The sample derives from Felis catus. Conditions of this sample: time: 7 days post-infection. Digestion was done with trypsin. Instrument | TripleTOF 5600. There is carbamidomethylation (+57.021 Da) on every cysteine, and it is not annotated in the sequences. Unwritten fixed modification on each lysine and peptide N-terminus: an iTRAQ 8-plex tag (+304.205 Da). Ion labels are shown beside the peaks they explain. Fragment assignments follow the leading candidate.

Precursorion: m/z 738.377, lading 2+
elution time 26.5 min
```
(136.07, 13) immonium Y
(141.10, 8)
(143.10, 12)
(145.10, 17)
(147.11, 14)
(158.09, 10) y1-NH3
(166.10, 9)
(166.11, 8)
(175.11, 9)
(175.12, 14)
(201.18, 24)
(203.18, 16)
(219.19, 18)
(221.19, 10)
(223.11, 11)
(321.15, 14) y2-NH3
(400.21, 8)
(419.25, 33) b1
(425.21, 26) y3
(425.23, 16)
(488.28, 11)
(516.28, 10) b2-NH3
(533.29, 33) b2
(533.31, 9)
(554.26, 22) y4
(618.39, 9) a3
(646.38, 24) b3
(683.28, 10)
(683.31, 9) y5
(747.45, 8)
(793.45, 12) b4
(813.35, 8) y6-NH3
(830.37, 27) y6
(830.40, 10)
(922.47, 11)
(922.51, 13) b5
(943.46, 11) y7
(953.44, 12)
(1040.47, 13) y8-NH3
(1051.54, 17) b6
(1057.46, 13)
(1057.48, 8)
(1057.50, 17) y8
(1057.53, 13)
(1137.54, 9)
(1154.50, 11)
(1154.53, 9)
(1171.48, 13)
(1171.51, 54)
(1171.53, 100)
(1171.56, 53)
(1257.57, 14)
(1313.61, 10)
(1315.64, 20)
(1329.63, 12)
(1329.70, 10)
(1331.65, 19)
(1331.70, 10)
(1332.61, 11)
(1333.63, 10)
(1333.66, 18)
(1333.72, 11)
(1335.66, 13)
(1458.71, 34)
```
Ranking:
* NNIFEESYR: 0.99
Modifications: only the fixed ones
Elemental formula: C58[13C]7H98N17[15N]O21
Monoisotopic mass: 1474.7359 Da
Protein match: HECT-type E3 ubiquitin transferase (NEDD4L, A0ABI7Y2E5)
Location: 896-904
Neutral mass: 1474.739 Da
Order not shown by the fragments: S7-R9